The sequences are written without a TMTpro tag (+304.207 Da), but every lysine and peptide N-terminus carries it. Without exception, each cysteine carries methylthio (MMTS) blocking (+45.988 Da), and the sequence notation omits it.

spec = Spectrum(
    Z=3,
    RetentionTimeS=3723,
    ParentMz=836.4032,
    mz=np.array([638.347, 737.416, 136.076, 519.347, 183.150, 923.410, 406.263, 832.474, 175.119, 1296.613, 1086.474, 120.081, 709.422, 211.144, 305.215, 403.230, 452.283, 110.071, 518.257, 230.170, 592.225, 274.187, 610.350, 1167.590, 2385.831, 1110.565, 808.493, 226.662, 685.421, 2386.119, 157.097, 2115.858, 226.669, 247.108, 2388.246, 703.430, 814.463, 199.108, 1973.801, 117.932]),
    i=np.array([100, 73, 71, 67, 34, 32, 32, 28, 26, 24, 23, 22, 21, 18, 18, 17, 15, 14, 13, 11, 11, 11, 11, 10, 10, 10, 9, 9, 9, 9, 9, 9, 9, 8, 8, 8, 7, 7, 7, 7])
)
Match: TLPSEYDTPLYFEEDEVR
Chance of being right: 0.99
Mods: only the fixed ones | Monoisotopic mass: 2506.2076 Da | Explained intensity: 58% | Bond coverage: 12 of 17 | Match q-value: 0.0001 | Source protein: Actin-histidine N-methyltransferase (SETD3, Q86TU7) | Protein positions: 178-195 | Observed mass: 2506.188 Da | Specificity: one end was not made by the enzyme
Peak assignments: 175.119 (y1+), 274.187 (y2+), 403.230 (y3+), 518.257 (y4+), 923.410 (y7+), 1086.474 (y8+), 1296.613 (y10+), 406.263 (b1+), 519.347 (b2+), 703.430 (b4+), 832.474 (b5+), 1110.565 (b7+), 685.421 (b4-H2O+), 814.463 (b5-H2O+), 183.150 (LP-CO internal), 199.108 (TP internal), 211.144 (LP internal), 592.225 (PSEYD internal), 120.081 (Imm-F), 136.076 (Imm-Y), 305.215 (intact tag)

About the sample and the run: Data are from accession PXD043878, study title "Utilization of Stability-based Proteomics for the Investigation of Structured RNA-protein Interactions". This one is from Homo sapiens. Enzyme used for proteolysis: trypsin. The mass spectrometer used was Orbitrap Exploris 480, with HCD as the fragmentation method.